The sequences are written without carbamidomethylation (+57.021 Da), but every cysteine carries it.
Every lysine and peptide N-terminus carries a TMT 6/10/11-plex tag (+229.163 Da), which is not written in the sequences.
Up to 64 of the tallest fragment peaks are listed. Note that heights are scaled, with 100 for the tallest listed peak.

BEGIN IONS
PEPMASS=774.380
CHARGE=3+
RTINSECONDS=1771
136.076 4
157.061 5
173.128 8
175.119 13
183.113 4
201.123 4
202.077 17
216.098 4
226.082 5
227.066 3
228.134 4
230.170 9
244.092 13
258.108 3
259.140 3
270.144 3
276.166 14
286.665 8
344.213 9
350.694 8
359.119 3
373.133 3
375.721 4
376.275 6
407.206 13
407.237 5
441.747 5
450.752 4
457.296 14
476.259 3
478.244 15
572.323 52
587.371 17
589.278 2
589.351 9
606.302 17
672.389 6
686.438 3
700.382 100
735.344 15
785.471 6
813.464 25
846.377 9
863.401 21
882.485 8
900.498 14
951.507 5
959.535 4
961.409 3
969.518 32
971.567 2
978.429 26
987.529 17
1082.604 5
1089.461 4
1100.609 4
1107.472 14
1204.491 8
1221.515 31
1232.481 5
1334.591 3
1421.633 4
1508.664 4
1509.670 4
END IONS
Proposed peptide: NLDQISSINEDQEQAMTR
Confidence: 0.99
Runners-up: none
Elemental formula: C91[13C]4H158N27[15N]O37S | Protein match: RagB/SusD family nutrient uptake outer membrane protein (EU348_04205, A0A411DJG9) | Observed mass: 2320.118 Da
Assignments:
- y1, 175.119
- y2, 276.166
- y3, 407.206
- y4, 478.244
- y5, 606.302
- y6, 735.344
- y7, 863.401
- y8, 978.429
- y9, 1107.472
- y10, 1221.515
- y11, 1334.591
- y12, 1421.633
- y13, 1508.664
- b1, 344.213
- b2, 457.296
- b3, 572.323
- b4, 700.382
- b5, 813.464
- b6, 900.498
- b7, 987.529
- b8, 1100.609
- y2-NH3, 259.140
- y5-NH3, 589.278
- y7-NH3, 846.377
- y8-NH3, 961.409
- y9-H2O, 1089.461
- y10-NH3, 1204.491
- b6-H2O, 882.485
- b7-H2O, 969.518
- b8-H2O, 1082.604
- a4, 672.389
- a5, 785.471
- a7, 959.535
- int(IS-CO), 173.128
- int(IS-H2O), 183.113
- int(IS), 201.123
- int(DQ-CO), 216.098
- int(IN), 228.134
- int(DQ), 244.092
- int(QE), 258.108
- int(NED), 359.119
- int(EDQ), 373.133
- cleaved tag, 230.170
- y13 isotope, 1509.670

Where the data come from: Taxonomy: Chryseobacterium sp. P567. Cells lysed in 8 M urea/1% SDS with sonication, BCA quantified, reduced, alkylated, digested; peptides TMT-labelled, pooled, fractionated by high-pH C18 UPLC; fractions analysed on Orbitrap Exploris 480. Conditions of this sample: strain: WX1; material: cells; time: 24 h; medium: doxycycline degradation medium. Digestion enzyme: trypsin. Instrument: Orbitrap Exploris 480; fragmentation: HCD.